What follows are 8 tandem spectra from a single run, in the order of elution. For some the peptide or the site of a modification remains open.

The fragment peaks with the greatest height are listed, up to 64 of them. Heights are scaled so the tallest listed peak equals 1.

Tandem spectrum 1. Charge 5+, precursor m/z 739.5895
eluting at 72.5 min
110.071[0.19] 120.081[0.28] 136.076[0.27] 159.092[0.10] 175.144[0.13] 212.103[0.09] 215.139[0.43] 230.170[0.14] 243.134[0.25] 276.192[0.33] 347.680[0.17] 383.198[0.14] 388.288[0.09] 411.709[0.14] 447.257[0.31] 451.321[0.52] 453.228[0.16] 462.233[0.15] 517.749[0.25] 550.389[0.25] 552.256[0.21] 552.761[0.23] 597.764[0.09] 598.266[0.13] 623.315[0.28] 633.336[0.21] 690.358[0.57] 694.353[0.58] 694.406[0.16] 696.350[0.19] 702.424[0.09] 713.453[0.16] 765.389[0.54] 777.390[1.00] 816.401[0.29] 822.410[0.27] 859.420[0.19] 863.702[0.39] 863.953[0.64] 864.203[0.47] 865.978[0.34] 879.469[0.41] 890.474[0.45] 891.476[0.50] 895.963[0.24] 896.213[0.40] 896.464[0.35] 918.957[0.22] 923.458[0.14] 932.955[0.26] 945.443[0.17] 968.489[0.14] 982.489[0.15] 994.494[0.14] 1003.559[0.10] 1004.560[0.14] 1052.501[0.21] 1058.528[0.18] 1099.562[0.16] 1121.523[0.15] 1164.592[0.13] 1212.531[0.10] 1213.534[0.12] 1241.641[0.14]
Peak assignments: 451.321 is y1+ +K(+304.21) | 550.389 is y2+ +V | 713.453 is y3+ +Y | 702.424 is y6++ +K(+304.21)EE | 865.978 is y9++ +PDD | 879.469 is y16+++ | 243.134 is b2+ +LE | 1058.528 is b9+ | 859.420 is b14++ | 932.955 is b15++ +F | 982.489 is b16++ +V | 994.494 is b22+++ | 215.139 is a2+ | 120.081 is imm(F) | 136.076 is imm(Y)
Proposed peptide: LEAQTRPFDIRTEC(+57.02)FVPDDK(+304.21)EEYVK(+304.21)
Confidence in the match: 0.90
Residues the ladder does not order: L1-E2, A3-D9, I10-C14, P17-D19, K20-E22

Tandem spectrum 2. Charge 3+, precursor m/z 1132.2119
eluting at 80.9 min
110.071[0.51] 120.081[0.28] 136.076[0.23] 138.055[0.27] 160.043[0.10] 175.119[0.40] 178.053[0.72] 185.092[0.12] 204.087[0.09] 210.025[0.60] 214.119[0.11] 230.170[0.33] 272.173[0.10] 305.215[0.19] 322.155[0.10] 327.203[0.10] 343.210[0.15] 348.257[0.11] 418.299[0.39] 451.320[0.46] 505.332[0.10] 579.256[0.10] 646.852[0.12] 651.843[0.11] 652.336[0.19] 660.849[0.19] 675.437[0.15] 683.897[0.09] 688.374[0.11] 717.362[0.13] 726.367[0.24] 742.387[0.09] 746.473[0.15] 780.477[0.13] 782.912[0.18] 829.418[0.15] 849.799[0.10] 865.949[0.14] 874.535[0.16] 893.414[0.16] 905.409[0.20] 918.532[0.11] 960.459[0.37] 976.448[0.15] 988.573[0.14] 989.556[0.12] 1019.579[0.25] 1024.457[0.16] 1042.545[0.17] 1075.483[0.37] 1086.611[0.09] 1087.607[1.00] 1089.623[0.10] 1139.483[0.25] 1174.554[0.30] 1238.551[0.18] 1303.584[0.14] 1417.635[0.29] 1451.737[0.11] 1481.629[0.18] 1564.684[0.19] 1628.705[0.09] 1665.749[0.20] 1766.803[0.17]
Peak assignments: 175.119 is y1+ +R | 322.155 is y2+ +M(+15.99) | 579.256 is y4+ +QE | 893.414 is y7+ +SNI | 1024.457 is y8+ +M | 1139.483 is y9+ +D | 1238.551 is y10+ +V | 1481.629 is y12+ +NE | 1628.705 is y13+ +F | 675.437 is b3+ +LK(+304.21)E | 746.473 is b4+ +A | 874.535 is b5+ +Q | 988.573 is b6+ +N | 1089.623 is b7+ +T | 660.849 is b9++ +C(+57.02)A | 1451.737 is b10+ +M | 726.367 is b10++ | 782.912 is b11++ +L | 742.387 is y6-CH4SO+ | 829.418 is y7-CH4SO+ | 960.459 is y8-CH4SO+ | 1075.483 is y9-CH4SO+ | 1174.554 is y10-CH4SO+ | 1417.635 is y12-CH4SO+ | 1665.749 is y14-CH4SO+ | 1766.803 is y15-CH4SO+ | 651.843 is b9-H2O++ | 652.336 is b9-NH3++ | 717.362 is b10-H2O++ | 120.081 is imm(F) | 305.215 is intact tag
Proposed peptide: LK(+304.21)EAQNTC(+57.02)AMLTTFNEVDMSNIQEM(+15.99)R
Confidence in the match: 0.99
Residues the ladder does not order: L1-E3, C8-A9, N15-E16, S20-I22, Q23-E24

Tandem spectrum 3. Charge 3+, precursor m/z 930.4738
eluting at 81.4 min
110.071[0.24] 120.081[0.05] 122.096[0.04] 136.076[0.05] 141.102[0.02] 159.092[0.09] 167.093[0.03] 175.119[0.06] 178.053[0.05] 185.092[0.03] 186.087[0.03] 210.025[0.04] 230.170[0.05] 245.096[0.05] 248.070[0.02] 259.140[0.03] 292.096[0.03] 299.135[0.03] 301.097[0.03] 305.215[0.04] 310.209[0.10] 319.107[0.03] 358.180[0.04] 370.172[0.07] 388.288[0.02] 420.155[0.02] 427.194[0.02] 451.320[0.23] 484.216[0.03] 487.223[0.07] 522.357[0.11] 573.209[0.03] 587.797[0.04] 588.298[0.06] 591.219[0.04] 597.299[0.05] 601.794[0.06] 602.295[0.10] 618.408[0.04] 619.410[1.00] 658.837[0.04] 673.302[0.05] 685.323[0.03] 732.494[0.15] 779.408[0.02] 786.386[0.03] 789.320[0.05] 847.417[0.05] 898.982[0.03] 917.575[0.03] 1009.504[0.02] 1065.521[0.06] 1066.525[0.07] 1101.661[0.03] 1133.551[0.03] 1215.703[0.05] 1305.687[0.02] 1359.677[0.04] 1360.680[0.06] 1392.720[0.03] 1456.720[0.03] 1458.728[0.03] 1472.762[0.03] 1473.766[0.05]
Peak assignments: 175.119 is y1+ +R | 847.417 is y7+ | 1359.677 is y13+ | 1472.762 is y14+ +I | 1065.521 is b7+ | 601.794 is b8++ +H | 110.071 is imm(H) | 305.215 is intact tag | 602.295 is b8++ isotope | 1066.525 is b7+ isotope | 1360.680 is y13+ isotope | 1473.766 is y14+ isotope
Proposed peptide: (+304.21)-DEVTC(+57.02)VGHIIGAVVADTPEHAHR with an M+2 precursor
Confidence in the match: 0.60

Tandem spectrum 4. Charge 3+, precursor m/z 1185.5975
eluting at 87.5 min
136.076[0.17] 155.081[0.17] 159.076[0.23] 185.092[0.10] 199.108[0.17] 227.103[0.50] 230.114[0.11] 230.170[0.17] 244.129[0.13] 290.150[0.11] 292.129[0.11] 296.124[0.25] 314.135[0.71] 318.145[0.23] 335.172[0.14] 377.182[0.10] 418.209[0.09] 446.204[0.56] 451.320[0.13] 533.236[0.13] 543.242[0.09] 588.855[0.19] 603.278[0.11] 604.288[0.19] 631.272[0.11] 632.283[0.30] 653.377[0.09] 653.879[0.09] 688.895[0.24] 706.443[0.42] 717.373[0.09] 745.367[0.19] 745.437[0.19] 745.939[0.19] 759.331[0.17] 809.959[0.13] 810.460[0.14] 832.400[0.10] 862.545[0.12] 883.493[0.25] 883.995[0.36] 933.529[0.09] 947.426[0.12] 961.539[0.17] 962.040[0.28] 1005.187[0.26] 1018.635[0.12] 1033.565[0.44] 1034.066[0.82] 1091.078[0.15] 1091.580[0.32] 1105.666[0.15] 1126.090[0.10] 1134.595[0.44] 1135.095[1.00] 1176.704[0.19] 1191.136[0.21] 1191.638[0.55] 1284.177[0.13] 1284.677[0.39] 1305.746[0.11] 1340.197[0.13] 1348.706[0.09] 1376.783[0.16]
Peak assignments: 451.320 is y1+ +K(+304.21) | 706.443 is y4+ +PGT | 862.545 is y5+ +R | 1018.635 is y7+ +GV | 1105.666 is y8+ +S | 1176.704 is y9+ +A | 588.855 is y9++ | 1305.746 is y10+ +E | 653.377 is y10++ | 1376.783 is y11+ +A | 688.895 is y11++ | 745.437 is y12++ +I | 809.959 is y13++ +E | 883.493 is y14++ +F | 961.539 is y16++ +GV | 1033.565 is y18++ +GS | 1091.078 is y19++ +D | 1134.595 is y20++ +S | 1191.136 is y21++ +L | 1284.177 is y22++ +W | 159.076 is b2+ +SA | 230.114 is b3+ +A | 543.242 is b6+ +PES | 1126.090 is y20-NH3++ | 244.129 is int SGV | 296.124 is int PES-H2O | 314.135 is int PES | 318.145 is int PGY | 446.204 is int PGYQ | 631.272 is int PESPGY | 632.283 is int PGYQW | 745.367 is int PGYQWL | 136.076 is imm(Y) | 653.879 is y10++ isotope | 745.939 is y12++ isotope | 810.460 is y13++ isotope | 883.995 is y14++ isotope | 962.040 is y16++ isotope | 1034.066 is y18++ isotope | 1091.580 is y19++ isotope | 1135.095 is y20++ isotope | 1191.638 is y21++ isotope
Proposed peptide: SAAPESPGYQWLSDGSGVFEIAEASGVRPGTK(+304.21)
Confidence in the match: 0.99
Residues the ladder does not order: S1-A2, P4-S6, P7-Q10, G15-S16, G17-V18, G26-V27, P29-T31

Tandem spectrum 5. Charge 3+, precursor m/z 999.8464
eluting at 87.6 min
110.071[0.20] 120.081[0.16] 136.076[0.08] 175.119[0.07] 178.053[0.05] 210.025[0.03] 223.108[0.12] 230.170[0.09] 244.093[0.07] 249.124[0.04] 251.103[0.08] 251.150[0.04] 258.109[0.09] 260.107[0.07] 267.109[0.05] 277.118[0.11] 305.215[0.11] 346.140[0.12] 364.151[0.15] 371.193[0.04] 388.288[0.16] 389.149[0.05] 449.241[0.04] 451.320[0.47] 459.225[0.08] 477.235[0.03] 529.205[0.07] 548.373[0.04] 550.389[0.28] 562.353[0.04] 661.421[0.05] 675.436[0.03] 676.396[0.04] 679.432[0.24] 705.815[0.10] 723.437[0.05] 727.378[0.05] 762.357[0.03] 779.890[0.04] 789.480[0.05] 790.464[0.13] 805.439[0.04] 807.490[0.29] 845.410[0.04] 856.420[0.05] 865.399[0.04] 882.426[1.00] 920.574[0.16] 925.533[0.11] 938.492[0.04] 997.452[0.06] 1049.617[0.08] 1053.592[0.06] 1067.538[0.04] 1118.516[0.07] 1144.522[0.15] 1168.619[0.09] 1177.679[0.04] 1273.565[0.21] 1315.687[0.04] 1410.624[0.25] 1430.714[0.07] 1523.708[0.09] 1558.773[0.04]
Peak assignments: 451.320 is y1+ +K(+304.21) | 550.389 is y2+ +V | 679.432 is y3+ +E | 807.490 is y4+ +Q | 920.574 is y5+ +I | 1049.617 is y6+ +E | 1177.679 is y7+ +Q | 251.103 is b2+ +SY | 925.533 is b5+ +LEK(+304.21) | 1053.592 is b6+ +Q | 1168.619 is b7+ +D | 1315.687 is b8+ +F | 1430.714 is b9+ +D | 1558.773 is b10+ +Q | 779.890 is b10++ | 845.410 is b11++ +M | 661.421 is y3-H2O+ | 789.480 is y4-H2O+ | 790.464 is y4-NH3+ | 223.108 is a2+ | 371.193 is int QEI | 389.149 is int MQE | 675.436 is int LEK(+304.21) | 676.396 is int K(+304.21)QD | 805.439 is int EK(+304.21)QD | 120.081 is imm(F) | 136.076 is imm(Y) | 305.215 is intact tag
Proposed peptide: SYLEK(+304.21)QDFDQMMQEIQEVK(+304.21)
Confidence in the match: 0.99
Residues the ladder does not order: S1-Y2, L3-K5

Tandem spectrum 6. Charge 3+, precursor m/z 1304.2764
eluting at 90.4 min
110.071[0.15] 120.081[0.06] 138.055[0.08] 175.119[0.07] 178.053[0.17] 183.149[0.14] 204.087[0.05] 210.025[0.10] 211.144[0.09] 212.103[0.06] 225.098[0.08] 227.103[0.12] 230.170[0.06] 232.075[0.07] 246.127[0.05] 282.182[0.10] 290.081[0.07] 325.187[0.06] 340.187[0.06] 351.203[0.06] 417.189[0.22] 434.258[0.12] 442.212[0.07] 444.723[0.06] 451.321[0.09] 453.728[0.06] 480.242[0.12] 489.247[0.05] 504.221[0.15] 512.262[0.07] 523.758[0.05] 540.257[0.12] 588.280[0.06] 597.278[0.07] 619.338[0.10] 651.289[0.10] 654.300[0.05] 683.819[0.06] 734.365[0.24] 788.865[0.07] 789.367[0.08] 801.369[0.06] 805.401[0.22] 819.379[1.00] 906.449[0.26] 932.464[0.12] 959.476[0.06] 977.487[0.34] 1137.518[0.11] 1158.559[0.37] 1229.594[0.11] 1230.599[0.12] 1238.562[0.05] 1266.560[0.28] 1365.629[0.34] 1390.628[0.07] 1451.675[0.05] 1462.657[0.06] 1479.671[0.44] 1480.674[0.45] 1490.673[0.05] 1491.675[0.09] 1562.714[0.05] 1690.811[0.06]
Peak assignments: 417.189 is y4+ | 504.221 is y5+ +S | 651.289 is y6+ +F | 819.379 is y8+ +PA | 932.464 is y9+ +I | 1158.559 is y11+ +PE | 1229.594 is y12+ +A | 1490.673 is y14+ +TC(+57.02) | 434.258 is b1+ +(+304.21)-E | 619.338 is b3+ +GQ | 734.365 is b4+ +D | 805.401 is b5+ +A | 906.449 is b6+ +T | 977.487 is b7+ +A | 1137.518 is b8+ +C(+57.02) | 1266.560 is b9+ +E | 1365.629 is b10+ +V | 1479.671 is b11+ +N | 801.369 is y8-H2O+ | 959.476 is b7-H2O+ | 1462.657 is b11-NH3+ | 1238.562 is a9+ | 1451.675 is a11+ | 183.149 is int PL-CO | 211.144 is int PL | 212.103 is int NP | 225.098 is int SH | 227.103 is int PE | 232.075 is int AC(+57.02) | 282.182 is int PLA | 290.081 is int C(+57.02)E | 325.187 is int NPL | 340.187 is int PEI | 442.212 is int PLAC(+57.02) | 540.257 is int PAFSH | 597.278 is int PAFSHG | 110.071 is imm(H) | 120.081 is imm(F) | 1230.599 is y12+ isotope | 1480.674 is b11+ isotope
Proposed peptide: (+304.21)-EGQDATAC(+57.02)EVNPLAC(+57.02)LSQTATC(+57.02)APEIPAFSHGGF
Confidence in the match: 0.99
Residues the ladder does not order: G2-Q3, P12-A20, T21-C22, P24-E25, P27-A28, H31-F34

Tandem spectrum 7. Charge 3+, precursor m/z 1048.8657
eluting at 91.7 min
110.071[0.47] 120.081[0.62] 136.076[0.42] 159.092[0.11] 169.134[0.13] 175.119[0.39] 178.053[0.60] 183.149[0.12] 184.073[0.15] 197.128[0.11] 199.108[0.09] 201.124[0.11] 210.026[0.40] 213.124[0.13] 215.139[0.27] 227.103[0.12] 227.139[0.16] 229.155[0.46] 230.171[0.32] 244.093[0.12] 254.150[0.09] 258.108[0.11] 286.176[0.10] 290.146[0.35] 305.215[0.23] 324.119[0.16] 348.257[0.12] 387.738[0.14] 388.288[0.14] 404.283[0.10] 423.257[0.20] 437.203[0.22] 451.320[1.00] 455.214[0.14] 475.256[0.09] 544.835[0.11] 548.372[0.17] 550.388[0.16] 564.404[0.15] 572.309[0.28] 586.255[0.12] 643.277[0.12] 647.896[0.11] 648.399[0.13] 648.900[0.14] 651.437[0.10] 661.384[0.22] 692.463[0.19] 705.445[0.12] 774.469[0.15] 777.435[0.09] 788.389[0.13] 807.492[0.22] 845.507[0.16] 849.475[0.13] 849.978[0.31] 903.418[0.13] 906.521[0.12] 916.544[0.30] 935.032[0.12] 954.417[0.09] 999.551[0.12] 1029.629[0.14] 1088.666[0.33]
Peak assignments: 175.119 is y1+ +R | 290.146 is y2+ +D | 788.389 is y7+ | 903.418 is y8+ +D | 404.283 is b1+ +(+304.21)-V | 661.384 is b3+ +EQ | 774.469 is b4+ +I | 845.507 is b5+ +A | 916.544 is b6+ +A | 1029.629 is b7+ +I | 110.071 is imm(H) | 136.076 is imm(Y) | 305.215 is intact tag
Proposed peptide: (+304.21)-VEQIAAIAQELNELDYHDAVNVN(+0.98)DR
Confidence in the match: 0.85
Residues the ladder does not order: E2-Q3, A8-H17, A19-N23

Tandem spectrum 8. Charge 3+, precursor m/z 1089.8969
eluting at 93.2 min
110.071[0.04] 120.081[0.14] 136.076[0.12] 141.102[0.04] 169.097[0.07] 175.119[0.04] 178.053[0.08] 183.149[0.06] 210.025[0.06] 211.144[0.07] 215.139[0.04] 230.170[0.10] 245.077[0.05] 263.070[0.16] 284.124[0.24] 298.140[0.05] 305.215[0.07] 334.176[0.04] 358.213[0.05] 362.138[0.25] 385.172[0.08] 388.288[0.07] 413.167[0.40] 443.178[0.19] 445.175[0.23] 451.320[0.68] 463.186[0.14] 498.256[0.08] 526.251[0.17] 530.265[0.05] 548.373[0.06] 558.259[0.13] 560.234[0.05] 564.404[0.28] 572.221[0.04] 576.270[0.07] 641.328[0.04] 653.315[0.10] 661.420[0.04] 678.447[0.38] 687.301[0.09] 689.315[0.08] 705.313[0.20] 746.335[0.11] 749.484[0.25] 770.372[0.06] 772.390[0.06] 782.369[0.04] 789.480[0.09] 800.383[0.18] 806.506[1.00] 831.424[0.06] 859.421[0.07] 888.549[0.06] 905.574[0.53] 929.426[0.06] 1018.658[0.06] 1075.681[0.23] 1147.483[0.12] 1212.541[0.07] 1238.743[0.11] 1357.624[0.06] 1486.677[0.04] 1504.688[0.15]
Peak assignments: 451.320 is y1+ +K(+304.21) | 564.404 is y2+ +L | 678.447 is y3+ +N | 749.484 is y4+ +A | 806.506 is y5+ +G | 905.574 is y6+ +V | 1018.658 is y7+ +I | 1075.681 is y8+ +G | 1238.743 is y9+ +Y | 263.070 is b2+ +M(+15.99)D | 362.138 is b3+ +V | 463.186 is b4+ +T | 576.270 is b5+ +I | 705.313 is b6+ +E | 1147.483 is b10+ | 1357.624 is b12+ +PL | 1504.688 is b13+ +F | 661.420 is y3-NH3+ | 789.480 is y5-NH3+ | 888.549 is y6-NH3+ | 298.140 is b3-CH4SO+ | 445.175 is b4-H2O+ | 558.259 is b5-H2O+ | 687.301 is b6-H2O+ | 1486.677 is b13-H2O+ | 141.102 is int PA-CO | 169.097 is int PA | 183.149 is int PL-CO | 211.144 is int PL | 215.139 is int TI | 245.077 is int DE | 284.124 is int PAD | 334.176 is int LYG | 358.213 is int PLF | 413.167 is int PADE | 443.178 is int EPSE | 526.251 is int PADEL | 641.328 is int PLFPAD | 653.315 is int PSEEPL | 689.315 is int PADELY | 120.081 is imm(F) | 136.076 is imm(Y) | 305.215 is intact tag
Proposed peptide: M(+15.99)DVTIEPSEEPLFPADELYGIVGANLK(+304.21)
Confidence in the match: 0.99
Residues the ladder does not order: M1-D2, P7-E10, P11-L12, P14-L18

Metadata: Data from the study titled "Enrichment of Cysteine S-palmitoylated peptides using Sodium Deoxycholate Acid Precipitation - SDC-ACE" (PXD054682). The study covers Acyrthosiphon pisum and Mus musculus. Sample details: material: tissue membrane protein fraction (pooled TMT mix of six tissues); tmt channels: kidney, heart, brain, liver, brown adipose tissue, white adipose tissue (2 replicates each), tissue mixture; extract: SDC-ACE enriched de-palmitoylated peptides; method: TMTpro labelling, high pH RP fractionation, Orbitrap Exploris 480, HCD; fraction: high pH fraction 04. Digestion: trypsin. Fragmentation mode: HCD.